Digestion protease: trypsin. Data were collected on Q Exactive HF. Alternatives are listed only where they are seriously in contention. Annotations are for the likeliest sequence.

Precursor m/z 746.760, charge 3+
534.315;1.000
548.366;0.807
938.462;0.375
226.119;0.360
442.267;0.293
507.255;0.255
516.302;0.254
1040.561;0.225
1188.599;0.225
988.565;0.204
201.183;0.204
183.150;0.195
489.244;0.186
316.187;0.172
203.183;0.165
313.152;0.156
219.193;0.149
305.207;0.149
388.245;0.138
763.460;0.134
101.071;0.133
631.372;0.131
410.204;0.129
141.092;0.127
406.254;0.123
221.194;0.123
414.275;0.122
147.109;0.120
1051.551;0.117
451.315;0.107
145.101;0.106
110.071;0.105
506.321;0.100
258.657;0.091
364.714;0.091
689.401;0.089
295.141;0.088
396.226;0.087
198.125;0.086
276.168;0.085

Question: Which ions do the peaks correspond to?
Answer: 451.315 y1 | 548.366 y2 | 763.460 y4 | 988.565 y6 | 406.254 b1 | 534.315 b2 | 631.372 b3 | 1040.561 b7 | 516.302 b2-18 | 506.321 a2 | 507.255 int. PPPSQ | 101.071 imm Q

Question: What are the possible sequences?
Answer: [iTRAQ8plex]-TQPPPSQPLPQSQPK[iTRAQ8plex]
Posterior probability: 99%

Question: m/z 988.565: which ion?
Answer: m/z 988.565 = y6; the last 6 residues (PQSQPK), charge 1+.

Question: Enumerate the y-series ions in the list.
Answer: y1, y2, y4 and y6.

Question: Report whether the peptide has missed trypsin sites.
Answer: None.

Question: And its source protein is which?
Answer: AP2-associated protein kinase 1 (AAK1, A0A452E1Z7), residues 421 to 435; the same sequence is also encoded elsewhere (other genes: 2).